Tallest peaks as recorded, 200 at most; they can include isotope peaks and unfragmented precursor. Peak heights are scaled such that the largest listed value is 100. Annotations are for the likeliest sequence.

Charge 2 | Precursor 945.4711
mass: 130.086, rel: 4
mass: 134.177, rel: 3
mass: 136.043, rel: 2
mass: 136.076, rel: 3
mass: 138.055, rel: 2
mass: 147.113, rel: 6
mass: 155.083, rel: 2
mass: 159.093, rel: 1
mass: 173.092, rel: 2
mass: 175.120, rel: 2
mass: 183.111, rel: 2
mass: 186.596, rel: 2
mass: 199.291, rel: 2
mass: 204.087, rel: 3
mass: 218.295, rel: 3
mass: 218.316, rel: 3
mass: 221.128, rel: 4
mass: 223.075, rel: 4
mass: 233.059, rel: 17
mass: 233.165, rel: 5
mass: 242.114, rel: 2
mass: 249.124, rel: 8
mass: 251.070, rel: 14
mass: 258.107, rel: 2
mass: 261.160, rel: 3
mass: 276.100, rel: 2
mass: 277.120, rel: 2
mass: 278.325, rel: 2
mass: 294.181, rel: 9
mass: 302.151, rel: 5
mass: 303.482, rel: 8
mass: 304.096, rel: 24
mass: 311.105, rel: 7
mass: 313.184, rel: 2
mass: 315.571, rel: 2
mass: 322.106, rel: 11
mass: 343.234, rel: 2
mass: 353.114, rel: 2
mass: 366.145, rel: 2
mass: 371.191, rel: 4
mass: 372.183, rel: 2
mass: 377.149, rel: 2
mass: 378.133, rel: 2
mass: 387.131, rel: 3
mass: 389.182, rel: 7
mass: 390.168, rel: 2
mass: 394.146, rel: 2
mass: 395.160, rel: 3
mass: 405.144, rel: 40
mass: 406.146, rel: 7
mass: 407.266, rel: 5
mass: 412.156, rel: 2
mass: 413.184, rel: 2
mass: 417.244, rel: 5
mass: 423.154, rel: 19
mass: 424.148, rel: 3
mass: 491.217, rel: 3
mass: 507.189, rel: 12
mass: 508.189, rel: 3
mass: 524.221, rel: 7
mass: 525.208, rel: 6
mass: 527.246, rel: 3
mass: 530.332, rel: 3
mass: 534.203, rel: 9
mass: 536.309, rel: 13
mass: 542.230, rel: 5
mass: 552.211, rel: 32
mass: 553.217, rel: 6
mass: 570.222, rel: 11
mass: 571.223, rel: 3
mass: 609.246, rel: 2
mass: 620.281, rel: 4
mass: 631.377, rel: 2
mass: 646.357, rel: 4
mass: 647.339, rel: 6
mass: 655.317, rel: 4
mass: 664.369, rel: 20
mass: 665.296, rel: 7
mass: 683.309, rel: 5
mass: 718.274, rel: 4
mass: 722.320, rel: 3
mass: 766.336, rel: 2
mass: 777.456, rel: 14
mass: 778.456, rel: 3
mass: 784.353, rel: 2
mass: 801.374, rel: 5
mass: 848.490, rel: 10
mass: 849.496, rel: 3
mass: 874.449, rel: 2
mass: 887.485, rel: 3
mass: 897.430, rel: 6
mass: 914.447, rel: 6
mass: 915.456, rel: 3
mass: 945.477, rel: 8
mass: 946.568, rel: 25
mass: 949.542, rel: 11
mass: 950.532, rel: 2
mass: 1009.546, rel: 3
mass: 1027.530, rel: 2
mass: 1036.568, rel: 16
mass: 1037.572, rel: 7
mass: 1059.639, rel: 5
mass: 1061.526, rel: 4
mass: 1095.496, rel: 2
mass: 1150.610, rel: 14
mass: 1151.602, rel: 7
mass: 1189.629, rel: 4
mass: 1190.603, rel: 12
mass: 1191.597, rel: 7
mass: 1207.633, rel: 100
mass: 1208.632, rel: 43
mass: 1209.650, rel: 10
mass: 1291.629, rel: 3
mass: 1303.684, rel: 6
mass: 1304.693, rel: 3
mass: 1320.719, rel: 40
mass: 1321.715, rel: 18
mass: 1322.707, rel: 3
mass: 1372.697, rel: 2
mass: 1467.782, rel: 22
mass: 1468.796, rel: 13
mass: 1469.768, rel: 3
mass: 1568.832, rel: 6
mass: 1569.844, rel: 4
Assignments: 147.11 y1 +K, 294.18 y2 +F, 407.27 y3 +L, 536.31 y4 +E, 664.37 y5 +Q, 777.46 y6 +I, 848.49 y7 +A, 949.54 y8 +T, 1036.57 y9 +S, 1150.61 y10 +N, 1207.63 y11 +G, 1320.72 y12 +I, 1467.78 y13 +F, 1568.83 y14 +T, 251.07 b2 +M[+31.9898]S, 322.11 b3 +A, 423.15 b4 +T, 570.22 b5 +F, 683.31 b6 +I, 130.09 y1-NH3, 646.36 y5-H2O, 647.34 y5-NH3, 1189.63 y11-H2O, 1190.60 y11-NH3, 1303.68 y12-NH3, 233.06 b2-H2O, 304.10 b3-H2O, 405.14 b4-H2O, 552.21 b5-H2O, 665.30 b6-H2O, 722.32 b7-H2O, 136.04 a1, 223.08 a2, 395.16 a4, 542.23 a5, 655.32 a6, 155.08 internal-AT-H2O, 173.09 internal-AT, 221.13 internal-TF-CO, 233.17 internal-FI-CO, 249.12 internal-TF, 258.11 internal-QE, 261.16 internal-FI, 371.19 internal-IQE, 406.15 b4-H2O M+1, 553.22 b5-H2O M+1, 571.22 b5 M+1, 778.46 y6 M+1, 849.50 y7 M+1, 1037.57 y9 M+1, 1191.60 y11-NH3 M+1, 1208.63 y11 M+1, 1304.69 y12-NH3 M+1, 1321.72 y12 M+1, 1322.71 y12 M+2, 1468.80 y13 M+1, 1569.84 y14 M+1
Best hit: M[+31.9898]SATFIGNSTAIQELFK
ID confidence: weak
Runners-up: M[+31.9898]SATFIGNSTAIQEIFK [very weak]
Measured neutral mass: 1888.928 Da

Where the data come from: The specimen is from Drosophila melanogaster. Recorded for this sample: material: cultured cells; medium: Schneider's Drosophila medium; time: 48 h. Digestion enzyme: trypsin. How were the spectra acquired? On Q Exactive HF, using HCD.